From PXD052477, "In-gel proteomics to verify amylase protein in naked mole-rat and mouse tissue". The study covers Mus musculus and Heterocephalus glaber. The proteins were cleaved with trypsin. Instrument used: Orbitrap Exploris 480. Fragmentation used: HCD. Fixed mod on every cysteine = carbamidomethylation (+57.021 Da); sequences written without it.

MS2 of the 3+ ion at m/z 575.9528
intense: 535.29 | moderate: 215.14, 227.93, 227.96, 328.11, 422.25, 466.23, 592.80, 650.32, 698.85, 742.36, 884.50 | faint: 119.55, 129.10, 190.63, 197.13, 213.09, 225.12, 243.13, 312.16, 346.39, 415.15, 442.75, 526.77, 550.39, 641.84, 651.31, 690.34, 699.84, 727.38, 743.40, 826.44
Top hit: ELSPDDPEVEQVRGR (confidence 0.90)
Chemical formula: C71H116N22O28
Theoretical neutral mass: 1724.8329 Da
Bonds covered: 6 of 14
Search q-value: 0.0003
Neutral mass: 1724.837 Da
Residues whose order the peaks leave open: E1-L2, P7-E8, V9-R15
Ions assigned:
mz,ion
422.25,y7²⁺
535.29,y9²⁺ +PE
592.80,y10²⁺ +D
650.32,y11²⁺ +D
698.85,y12²⁺ +P
466.23,y12³⁺
742.36,y13²⁺ +S
243.13,b2 +EL
727.38,y6-NH3
526.77,y9-NH3²⁺
225.12,b2-H2O
312.16,b3-H2O
215.14,a2
213.09,PD internal
328.11,PDD internal
415.15,SPDD internal